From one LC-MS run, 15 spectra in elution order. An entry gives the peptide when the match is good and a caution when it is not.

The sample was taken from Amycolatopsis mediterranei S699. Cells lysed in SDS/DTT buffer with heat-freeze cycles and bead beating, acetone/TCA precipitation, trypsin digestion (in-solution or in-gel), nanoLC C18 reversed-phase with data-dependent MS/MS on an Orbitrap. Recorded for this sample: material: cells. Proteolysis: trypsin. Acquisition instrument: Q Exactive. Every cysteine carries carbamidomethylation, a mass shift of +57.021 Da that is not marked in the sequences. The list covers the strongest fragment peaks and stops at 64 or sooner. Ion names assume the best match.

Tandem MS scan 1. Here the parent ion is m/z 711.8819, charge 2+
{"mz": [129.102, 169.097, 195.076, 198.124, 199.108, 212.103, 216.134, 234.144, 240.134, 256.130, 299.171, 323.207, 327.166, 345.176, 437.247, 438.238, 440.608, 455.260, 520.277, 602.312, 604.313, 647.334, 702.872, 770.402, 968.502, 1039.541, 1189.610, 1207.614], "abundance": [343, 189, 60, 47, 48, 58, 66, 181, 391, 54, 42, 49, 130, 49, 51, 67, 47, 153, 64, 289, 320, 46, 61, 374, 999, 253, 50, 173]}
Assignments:
mz,ion
234.144,y2 +SK
602.312,y6
770.402,y8 +PA
968.502,y10 +PT
1039.541,y11 +A
520.277,y11^2
604.313,y13^2 +PA
216.134,b2 +KS
455.260,b5 +PAA
1189.610,b13
129.102,y1-H2O
345.176,y3-H2O
198.124,b2-H2O
199.108,b2-NH3
437.247,b5-H2O
438.238,b5-NH3
702.872,prec-H2O^2
169.097,internal-PA
240.134,internal-PAA
256.130,internal-SPA
327.166,internal-SPAA
Candidates: {"KSPAAPTPAPAAESK": "90%"}
Precursor error: -1.5 ppm
Explained intensity: 90%
Taxon: Amycolatopsis mediterranei
Measured neutral mass: 1421.749 Da
Order taken from the database: K1-S2, P3-A4, P6-T7, P8-A9, P10-E13, S14-K15

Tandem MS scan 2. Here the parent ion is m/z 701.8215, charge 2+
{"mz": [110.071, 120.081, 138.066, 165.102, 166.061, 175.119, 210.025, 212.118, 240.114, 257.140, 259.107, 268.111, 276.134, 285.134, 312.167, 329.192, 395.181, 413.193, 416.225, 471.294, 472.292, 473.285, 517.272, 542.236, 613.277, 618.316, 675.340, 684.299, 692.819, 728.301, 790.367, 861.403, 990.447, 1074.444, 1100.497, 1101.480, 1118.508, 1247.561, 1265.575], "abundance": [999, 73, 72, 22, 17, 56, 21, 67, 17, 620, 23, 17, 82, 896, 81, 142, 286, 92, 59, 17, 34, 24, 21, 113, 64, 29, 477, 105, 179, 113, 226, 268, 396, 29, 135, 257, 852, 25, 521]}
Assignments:
mz,ion
175.119,y1 +R
329.192,y3 +PG
416.225,y4 +S
517.272,y5 +T
618.316,y6 +T
675.340,y7 +G
790.367,y8 +D
861.403,y9 +A
990.447,y10 +E
1118.508,y11 +Q
1265.575,y12 +F
285.134,b2 +HF
413.193,b3 +Q
542.236,b4 +E
613.277,b5 +A
728.301,b6 +D
1074.444,b10
312.167,y3-NH3
1100.497,y11-H2O
1101.480,y11-NH3
1247.561,y12-H2O
395.181,b3-H2O
257.140,a2
692.819,prec-H2O^2
276.134,internal-FQ
110.071,H immonium
120.081,F immonium
Candidates: {"HFQEADGTTSPGR": "99%"}
Precursor error: +0.8 ppm
Explained intensity: 94%
Taxon: Amycolatopsis mediterranei
Measured neutral mass: 1401.628 Da
Order taken from the database: P11-G12

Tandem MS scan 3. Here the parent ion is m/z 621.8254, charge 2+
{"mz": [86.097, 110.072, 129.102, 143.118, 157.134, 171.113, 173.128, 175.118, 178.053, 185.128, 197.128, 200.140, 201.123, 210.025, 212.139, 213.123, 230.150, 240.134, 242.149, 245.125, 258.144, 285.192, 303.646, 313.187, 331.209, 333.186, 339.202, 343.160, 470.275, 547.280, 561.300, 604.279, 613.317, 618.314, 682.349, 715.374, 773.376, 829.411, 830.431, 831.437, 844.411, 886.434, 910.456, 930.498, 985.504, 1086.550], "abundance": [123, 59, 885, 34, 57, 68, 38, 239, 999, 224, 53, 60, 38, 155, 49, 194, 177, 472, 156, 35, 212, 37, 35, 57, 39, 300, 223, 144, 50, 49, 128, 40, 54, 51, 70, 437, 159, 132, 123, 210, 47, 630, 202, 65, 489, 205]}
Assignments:
mz,ion
175.118,y1 +R
333.186,y3 +AS
561.300,y5 +LD
773.376,y7 +PD
185.128,b2 +AL
470.275,b4 +ER
682.349,b6 +PD
910.456,b8 +LD
245.125,y2-NH3
157.134,a2
86.097,L/I immonium
Candidates: {"ALERPDLDASR": "99%"}
Precursor error: -0.1 ppm
Explained intensity: 19%
Taxon: Amycolatopsis mediterranei
Measured neutral mass: 1241.636 Da
Order taken from the database: A1-L2, E3-R4, P5-D6, L7-D8, A9-S10

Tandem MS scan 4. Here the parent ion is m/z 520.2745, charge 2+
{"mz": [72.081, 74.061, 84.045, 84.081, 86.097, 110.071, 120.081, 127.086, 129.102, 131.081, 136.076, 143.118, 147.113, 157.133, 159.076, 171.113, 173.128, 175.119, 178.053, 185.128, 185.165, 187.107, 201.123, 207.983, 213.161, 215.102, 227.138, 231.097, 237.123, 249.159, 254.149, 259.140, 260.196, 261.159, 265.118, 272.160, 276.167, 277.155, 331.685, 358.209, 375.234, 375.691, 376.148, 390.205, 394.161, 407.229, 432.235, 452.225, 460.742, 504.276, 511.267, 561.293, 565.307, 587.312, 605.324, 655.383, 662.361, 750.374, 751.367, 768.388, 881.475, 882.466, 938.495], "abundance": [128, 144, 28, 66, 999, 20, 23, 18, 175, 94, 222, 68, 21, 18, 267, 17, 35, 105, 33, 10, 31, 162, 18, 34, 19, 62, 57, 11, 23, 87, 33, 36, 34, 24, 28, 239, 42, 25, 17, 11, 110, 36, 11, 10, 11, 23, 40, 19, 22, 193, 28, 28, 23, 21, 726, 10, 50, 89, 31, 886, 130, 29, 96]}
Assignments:
mz,ion
175.119,y1 +R
276.167,y2 +T
375.234,y3 +V
504.276,y4 +E
605.324,y5 +T
768.388,y6 +Y
881.475,y7 +L
938.495,y8 +G
159.076,b2 +TG
272.160,b3 +L
259.140,y2-NH3
358.209,y3-NH3
587.312,y5-H2O
750.374,y6-H2O
751.367,y6-NH3
375.691,y6-H2O^2
432.235,y7-H2O^2
460.742,y8-H2O^2
254.149,b3-H2O
74.061,a1
131.081,a2
511.267,prec-H2O^2
143.118,internal-GL-CO
171.113,internal-GL
173.128,internal-VT-CO
201.123,internal-VT
231.097,internal-TE
237.123,internal-YT-CO
249.159,internal-LY-CO
265.118,internal-YT
277.155,internal-LY
376.148,internal-YTE-H2O
394.161,internal-YTE
72.081,V immonium
84.045,E-H2O immonium
86.097,L/I immonium
136.076,Y immonium
Candidates: {"TGLYTEVTR": "99%"}
Precursor error: -0.1 ppm
Explained intensity: 83%
Taxon: Amycolatopsis mediterranei
Measured neutral mass: 1038.534 Da
Order taken from the database: none

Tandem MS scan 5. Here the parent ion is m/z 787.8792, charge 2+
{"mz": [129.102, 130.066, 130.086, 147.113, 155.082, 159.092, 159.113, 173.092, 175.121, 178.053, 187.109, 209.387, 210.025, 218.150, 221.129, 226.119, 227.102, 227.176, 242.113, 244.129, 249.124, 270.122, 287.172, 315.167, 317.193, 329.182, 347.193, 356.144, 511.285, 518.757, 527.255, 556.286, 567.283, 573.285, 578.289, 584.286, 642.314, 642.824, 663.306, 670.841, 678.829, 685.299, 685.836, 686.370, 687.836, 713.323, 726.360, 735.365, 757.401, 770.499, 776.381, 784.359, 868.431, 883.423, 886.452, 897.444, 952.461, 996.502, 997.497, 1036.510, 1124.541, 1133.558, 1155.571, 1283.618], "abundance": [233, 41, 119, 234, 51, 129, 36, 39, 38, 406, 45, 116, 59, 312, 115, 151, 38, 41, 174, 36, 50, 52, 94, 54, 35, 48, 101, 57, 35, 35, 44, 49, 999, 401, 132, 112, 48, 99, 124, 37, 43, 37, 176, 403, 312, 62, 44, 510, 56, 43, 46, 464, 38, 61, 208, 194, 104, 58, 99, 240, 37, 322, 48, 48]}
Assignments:
mz,ion
175.121,y1 +R
317.193,y3 +AA
663.306,y7
1036.510,y10 +PYL
518.757,y10^2
1133.558,y11 +P
567.283,y11^2
687.836,y14^2 +PGS
678.829,y14-H2O^2
173.092,a2
242.113,internal-PGS
Candidates: {"AEPGSPPYLSGSDAAR": "90%"}
Precursor error: +4.2 ppm
Explained intensity: 27%
Taxon: Amycolatopsis mediterranei
Measured neutral mass: 1573.744 Da
Order taken from the database: A1-E2, P3-S5, P7-L9, S10-D13

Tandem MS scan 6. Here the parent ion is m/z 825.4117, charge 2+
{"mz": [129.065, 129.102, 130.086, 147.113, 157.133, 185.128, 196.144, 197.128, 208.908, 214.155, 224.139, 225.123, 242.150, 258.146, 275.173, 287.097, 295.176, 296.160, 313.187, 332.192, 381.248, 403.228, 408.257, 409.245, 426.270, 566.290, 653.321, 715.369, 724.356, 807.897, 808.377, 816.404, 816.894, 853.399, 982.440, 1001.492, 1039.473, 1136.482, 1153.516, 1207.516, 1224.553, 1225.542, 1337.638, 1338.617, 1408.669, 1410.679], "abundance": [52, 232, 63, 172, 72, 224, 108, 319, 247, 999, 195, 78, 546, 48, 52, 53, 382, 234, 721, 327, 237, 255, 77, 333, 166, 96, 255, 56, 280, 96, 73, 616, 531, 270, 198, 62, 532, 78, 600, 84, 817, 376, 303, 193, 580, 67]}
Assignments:
mz,ion
147.113,y1 +K
275.173,y3 +GA
332.192,y4 +G
403.228,y5 +A
566.290,y6 +Y
653.321,y7 +S
724.356,y8 +A
853.399,y9 +E
982.440,y10 +E
1039.473,y11 +G
1153.516,y12 +N
1224.553,y13 +A
1337.638,y14 +L
1408.669,y15 +A
242.150,b2 +QI
313.187,b3 +A
426.270,b4 +L
129.102,y1-H2O
130.086,y1-NH3
258.146,y3-NH3
1136.482,y12-NH3
1207.516,y13-NH3
224.139,b2-H2O
225.123,b2-NH3
295.176,b3-H2O
296.160,b3-NH3
408.257,b4-H2O
409.245,b4-NH3
214.155,a2
816.404,prec-H2O^2
816.894,prec-NH3^2
129.065,internal-AG
157.133,internal-IA-CO
185.128,internal-IA
Candidates: {"QIALANGEEASYAGGAK": "99%"}
Precursor error: +1.9 ppm
Explained intensity: 85%
Taxon: Amycolatopsis mediterranei
Measured neutral mass: 1648.809 Da
Order taken from the database: Q1-I2, G15-A16

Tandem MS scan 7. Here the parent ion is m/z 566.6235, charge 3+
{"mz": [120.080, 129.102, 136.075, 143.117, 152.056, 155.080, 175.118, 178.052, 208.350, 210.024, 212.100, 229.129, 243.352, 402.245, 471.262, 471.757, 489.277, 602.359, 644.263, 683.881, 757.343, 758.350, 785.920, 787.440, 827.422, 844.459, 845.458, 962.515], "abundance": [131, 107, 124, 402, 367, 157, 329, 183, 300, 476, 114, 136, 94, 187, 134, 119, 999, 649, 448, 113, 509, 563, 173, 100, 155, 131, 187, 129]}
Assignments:
mz,ion
175.118,y1 +R
402.245,y3 +NL
489.277,y4 +S
602.359,y5 +L
787.440,y7 +GQ
844.459,y8 +G
471.262,y9^2 +P
644.263,b5
757.343,b6 +I
827.422,y8-NH3
155.080,internal-PG
212.100,internal-PGG
136.075,Y immonium
Candidates: {"VYDHEIPGGQLSNLR": "99%"}
Precursor error: -2.7 ppm
Explained intensity: 54%
Taxon: Amycolatopsis mediterranei
Measured neutral mass: 1696.849 Da
Order taken from the database: V1-E5, G9-Q10, N13-L14

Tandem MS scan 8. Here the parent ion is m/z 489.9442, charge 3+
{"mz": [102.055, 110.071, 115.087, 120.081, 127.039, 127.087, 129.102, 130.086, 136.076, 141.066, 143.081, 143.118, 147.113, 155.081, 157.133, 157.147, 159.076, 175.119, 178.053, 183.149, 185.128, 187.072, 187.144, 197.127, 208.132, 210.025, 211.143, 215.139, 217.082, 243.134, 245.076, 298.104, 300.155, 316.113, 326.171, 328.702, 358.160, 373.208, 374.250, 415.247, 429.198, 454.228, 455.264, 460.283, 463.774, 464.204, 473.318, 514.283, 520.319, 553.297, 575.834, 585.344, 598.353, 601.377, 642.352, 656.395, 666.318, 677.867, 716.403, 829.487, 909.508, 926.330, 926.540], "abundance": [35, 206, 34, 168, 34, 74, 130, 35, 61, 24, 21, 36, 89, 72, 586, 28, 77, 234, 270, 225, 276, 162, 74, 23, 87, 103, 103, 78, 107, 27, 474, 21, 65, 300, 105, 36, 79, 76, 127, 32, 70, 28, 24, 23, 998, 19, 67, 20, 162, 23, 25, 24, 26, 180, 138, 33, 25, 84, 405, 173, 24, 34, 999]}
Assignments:
mz,ion
175.119,y1 +R
374.250,y3 +AK
473.318,y4 +V
601.377,y5 +Q
716.403,y6 +D
829.487,y7 +I
415.247,y7^2
926.540,y8 +P
463.774,y8^2
520.319,y9^2 +L
642.352,y11^2 +DE
677.867,y12^2 +A
185.128,b2 +LA
300.155,b3 +D
429.198,b4 +E
909.508,y8-NH3
455.264,y8-NH3^2
575.834,y10-H2O^2
157.133,a2
159.076,internal-AD-CO
183.149,internal-LP-CO
187.072,internal-AD
211.143,internal-LP
215.139,internal-EL-CO
217.082,internal-DE-CO
243.134,internal-EL
245.076,internal-DE
298.104,internal-ADE-H2O
316.113,internal-ADE
326.171,internal-PID
358.160,internal-DEL
454.228,internal-PIDQ
553.297,internal-PIDQV
102.055,E immonium
Candidates: {"LADELPIDQVAKR": "99%"}
Precursor error: +1.0 ppm
Explained intensity: 78%
Taxon: Amycolatopsis mediterranei
Measured neutral mass: 1466.811 Da
Order taken from the database: A11-K12

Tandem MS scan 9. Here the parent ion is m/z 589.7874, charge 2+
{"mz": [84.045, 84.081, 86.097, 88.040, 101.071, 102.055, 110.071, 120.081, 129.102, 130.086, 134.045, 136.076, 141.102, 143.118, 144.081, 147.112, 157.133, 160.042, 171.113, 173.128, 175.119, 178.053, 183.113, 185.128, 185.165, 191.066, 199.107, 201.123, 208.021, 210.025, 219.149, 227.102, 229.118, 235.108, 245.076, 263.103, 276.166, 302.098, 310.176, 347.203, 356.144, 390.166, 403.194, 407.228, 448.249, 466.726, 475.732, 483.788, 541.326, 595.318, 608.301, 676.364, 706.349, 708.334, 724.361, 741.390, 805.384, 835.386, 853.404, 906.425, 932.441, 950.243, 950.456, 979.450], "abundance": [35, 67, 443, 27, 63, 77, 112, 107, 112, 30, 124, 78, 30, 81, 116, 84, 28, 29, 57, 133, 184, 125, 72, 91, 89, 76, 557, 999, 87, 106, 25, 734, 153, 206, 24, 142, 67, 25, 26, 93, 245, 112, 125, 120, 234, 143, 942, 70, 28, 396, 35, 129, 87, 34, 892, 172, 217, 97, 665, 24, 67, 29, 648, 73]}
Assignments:
mz,ion
175.119,y1 +R
276.166,y2 +T
347.203,y3 +A
448.249,y4 +T
595.318,y5 +F
724.361,y6 +E
853.404,y7 +E
950.456,y8 +P
475.732,y8^2
229.118,b2 +DL
706.349,y6-H2O
835.386,y7-H2O
932.441,y8-H2O
466.726,y8-H2O^2
88.040,a1
201.123,a2
199.107,internal-PE-CO
227.102,internal-PE
356.144,internal-PEE
84.045,E-H2O immonium
86.097,L/I immonium
102.055,E immonium
120.081,F immonium
Candidates: {"DLPEEFTATR": "99%"}
Precursor error: -1.1 ppm
Explained intensity: 70%
Taxon: Amycolatopsis mediterranei
Measured neutral mass: 1177.560 Da
Order taken from the database: D1-L2

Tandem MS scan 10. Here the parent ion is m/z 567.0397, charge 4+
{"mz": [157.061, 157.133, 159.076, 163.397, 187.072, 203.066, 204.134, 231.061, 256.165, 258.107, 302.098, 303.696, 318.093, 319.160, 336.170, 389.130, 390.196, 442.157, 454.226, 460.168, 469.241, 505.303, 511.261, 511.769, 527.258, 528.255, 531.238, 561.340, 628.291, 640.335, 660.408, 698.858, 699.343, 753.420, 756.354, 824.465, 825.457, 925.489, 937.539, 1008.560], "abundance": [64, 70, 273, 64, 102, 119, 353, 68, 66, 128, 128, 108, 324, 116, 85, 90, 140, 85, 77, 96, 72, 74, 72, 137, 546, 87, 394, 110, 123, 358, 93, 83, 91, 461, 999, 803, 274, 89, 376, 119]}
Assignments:
mz,ion
204.134,y2 +GK
319.160,y3 +D
390.196,y4 +A
527.258,y5 +H
640.335,y6 +L
753.420,y7 +L
824.465,y8 +A
937.539,y9 +L
698.858,y14^2
159.076,b2 +SA
531.238,b5 +EKD
628.291,b6 +P
699.343,b7 +A
756.354,b8 +G
187.072,internal-DA
203.066,internal-SD
231.061,internal-DD
256.165,internal-AAL
258.107,internal-DAA
302.098,internal-DDA
318.093,internal-SDD
389.130,internal-SDDA
Candidates: {"SAEKDPAGLSDDAALALLHADGK": "99%"}
Precursor error: +0.5 ppm
Explained intensity: 78%
Taxon: Amycolatopsis mediterranei
Measured neutral mass: 2264.130 Da
Order taken from the database: S1-A2, E3-D5, S10-A14, G22-K23

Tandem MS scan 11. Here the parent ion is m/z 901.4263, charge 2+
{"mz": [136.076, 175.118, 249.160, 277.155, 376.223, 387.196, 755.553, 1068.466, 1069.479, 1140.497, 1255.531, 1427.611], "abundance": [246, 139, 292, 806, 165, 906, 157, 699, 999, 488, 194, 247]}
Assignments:
mz,ion
175.118,y1 +R
387.196,y3 +PD
1068.466,y9
277.155,b2 +YL
376.223,b3 +V
249.160,a2
136.076,Y immonium
Candidates: {"YLVATDAPPDWADPDR": "90%"}
Precursor error: +3.4 ppm
Explained intensity: 61%
Taxon: Amycolatopsis mediterranei
Measured neutral mass: 1800.838 Da
Order taken from the database: Y1-L2, A4-A7, P8-D13, P14-D15

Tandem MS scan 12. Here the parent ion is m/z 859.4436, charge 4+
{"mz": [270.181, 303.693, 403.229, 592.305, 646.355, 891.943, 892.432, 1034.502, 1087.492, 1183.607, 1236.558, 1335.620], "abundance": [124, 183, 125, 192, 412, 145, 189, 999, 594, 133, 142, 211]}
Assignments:
mz,ion
403.229,y4
646.355,y7 +SGV
891.943,y18^2
1034.502,y21^2 +GVE
1183.607,b13
592.305,b13^2
270.181,internal-LGV
Candidates: {"GKPAPDSFLAGAAALGVEPAHAAVFEDAQSGVQAGK": "60%"}
Measured neutral mass: 3433.745 Da

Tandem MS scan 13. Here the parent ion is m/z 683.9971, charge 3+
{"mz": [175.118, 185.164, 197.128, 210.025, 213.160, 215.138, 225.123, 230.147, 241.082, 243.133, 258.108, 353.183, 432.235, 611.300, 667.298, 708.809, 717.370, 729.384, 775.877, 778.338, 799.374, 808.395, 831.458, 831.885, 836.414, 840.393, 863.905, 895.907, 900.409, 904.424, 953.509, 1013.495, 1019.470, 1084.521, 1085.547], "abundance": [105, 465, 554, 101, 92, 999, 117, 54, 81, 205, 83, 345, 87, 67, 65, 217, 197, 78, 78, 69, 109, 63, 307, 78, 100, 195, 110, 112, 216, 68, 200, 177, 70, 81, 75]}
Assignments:
mz,ion
799.374,y6
900.409,y7 +T
1013.495,y8 +I
1084.521,y9 +A
611.300,y10^2 +H
775.877,y13^2 +TID
840.393,y14^2 +E
904.424,y15^2 +Q
243.133,b2 +EI
230.147,y2-H2O
836.414,y7-CH4SO
808.395,y14-CH4SO^2
831.885,y14-NH3^2
895.907,y15-NH3^2
225.123,b2-H2O
353.183,b3-H2O
1019.470,b9-H2O
215.138,a2
258.108,internal-QE
Candidates: {"EIQETIDHAITQEM[Oxidation]FTK": "99%"}
Precursor error: -1.5 ppm
Explained intensity: 53%
Taxon: Amycolatopsis mediterranei
Measured neutral mass: 2048.969 Da
Order taken from the database: E1-I2, T5-D7, Q12-K17

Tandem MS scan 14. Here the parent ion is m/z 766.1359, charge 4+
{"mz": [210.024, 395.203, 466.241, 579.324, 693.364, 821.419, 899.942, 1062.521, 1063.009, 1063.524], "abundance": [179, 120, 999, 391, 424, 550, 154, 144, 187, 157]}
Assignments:
mz,ion
395.203,y3 +GYR
466.241,y4 +A
579.324,y5 +I
693.364,y6 +N
821.419,y8 +GA
1062.521,b20-H2O^2
1063.009,b20-NH3^2
Candidates: {"DLAGIHFTGSTATFQHLWGTVGANIAGYR": "60%"}
Measured neutral mass: 3060.514 Da

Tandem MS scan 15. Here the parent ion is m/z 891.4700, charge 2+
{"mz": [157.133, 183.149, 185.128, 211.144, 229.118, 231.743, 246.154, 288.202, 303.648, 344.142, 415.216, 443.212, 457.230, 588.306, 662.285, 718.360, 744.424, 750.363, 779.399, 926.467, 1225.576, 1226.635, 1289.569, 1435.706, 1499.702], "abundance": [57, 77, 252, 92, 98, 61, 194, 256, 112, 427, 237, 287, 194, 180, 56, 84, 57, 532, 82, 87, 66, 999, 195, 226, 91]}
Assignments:
mz,ion
246.154,y2 +AR
588.306,y6
1226.635,y12
229.118,b2 +VE
344.142,b3 +D
443.212,b4 +V
415.216,a4
183.149,internal-IP-CO
211.144,internal-IP
457.230,internal-EDVI
Candidates: {"VEDVIPAEILDGVADAR": "90%"}
Precursor error: +2.7 ppm
Explained intensity: 56%
Taxon: Amycolatopsis mediterranei
Measured neutral mass: 1780.925 Da
Order taken from the database: V1-E2, P6-D11, G12-D15, A16-R17